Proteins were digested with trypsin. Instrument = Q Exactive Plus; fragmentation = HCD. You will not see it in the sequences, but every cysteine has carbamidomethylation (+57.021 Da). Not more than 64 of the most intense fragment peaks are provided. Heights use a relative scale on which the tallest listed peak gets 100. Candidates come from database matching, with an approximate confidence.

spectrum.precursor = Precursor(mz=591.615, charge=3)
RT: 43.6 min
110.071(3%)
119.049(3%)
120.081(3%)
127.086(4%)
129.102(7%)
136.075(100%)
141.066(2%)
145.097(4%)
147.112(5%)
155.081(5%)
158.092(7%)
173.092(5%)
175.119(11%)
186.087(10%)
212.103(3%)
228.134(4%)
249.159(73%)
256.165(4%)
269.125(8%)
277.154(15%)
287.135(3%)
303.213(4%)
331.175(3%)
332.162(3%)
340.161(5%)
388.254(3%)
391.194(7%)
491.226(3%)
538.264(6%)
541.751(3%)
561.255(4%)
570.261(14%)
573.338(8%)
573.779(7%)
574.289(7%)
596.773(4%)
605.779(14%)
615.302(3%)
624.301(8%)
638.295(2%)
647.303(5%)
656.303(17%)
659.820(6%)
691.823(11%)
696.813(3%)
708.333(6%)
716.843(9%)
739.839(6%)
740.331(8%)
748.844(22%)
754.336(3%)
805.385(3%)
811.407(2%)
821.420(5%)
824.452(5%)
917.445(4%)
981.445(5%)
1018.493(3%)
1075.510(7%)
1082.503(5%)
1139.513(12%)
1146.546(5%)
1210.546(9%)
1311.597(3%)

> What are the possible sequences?
YLNATAGTCEEM(+15.99)LKR
Estimated confidence: high, 99%

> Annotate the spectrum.
imm Y = 136.08, internal-AT-CO = 145.10, internal-AT-H2O = 155.08, y1-NH3 = 158.09, internal-AT = 173.09, y1 = 175.12, internal-NA = 186.09, internal-LN = 228.13, a2 = 249.16, internal-NAT-H2O = 269.13, b2 = 277.15, internal-NAT = 287.14, y2 = 303.21, b3 = 391.19, y7++ = 491.23, y9-CH4SO++ = 538.26, y8++ = 541.75, y9-H2O++ = 561.26, y9++ = 570.26, y10-CH4SO++ = 573.78, y10-H2O++ = 596.77, y10++ = 605.78, y11-CH4SO++ = 624.30, y11-H2O++ = 647.30, y11++ = 656.30, y12-CH4SO++ = 659.82, y12++ = 691.82, y13-CH4SO++ = 716.84, y13-H2O++ = 739.84, y13-NH3++ = 740.33, y13++ = 748.84, y14++ = 805.39, y6 = 821.42, y7-CH4SO = 917.45, y7 = 981.45, y8-CH4SO = 1018.49, y9-CH4SO = 1075.51, y8 = 1082.50, y9 = 1139.51, y10-CH4SO = 1146.55, y10 = 1210.55, y11 = 1311.60

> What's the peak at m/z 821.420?
The ion y6 gives the peak at m/z 821.420; it corresponds to the last 6 residues (EEMLKR), charge 1+.

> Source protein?
Ribulose bisphosphate carboxylase large chain (rbcL, P06292), residues 239 to 253.

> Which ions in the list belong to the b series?
b2 and b3.

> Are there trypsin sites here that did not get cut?
The enzyme failed to cut after K14, giving a count of 1.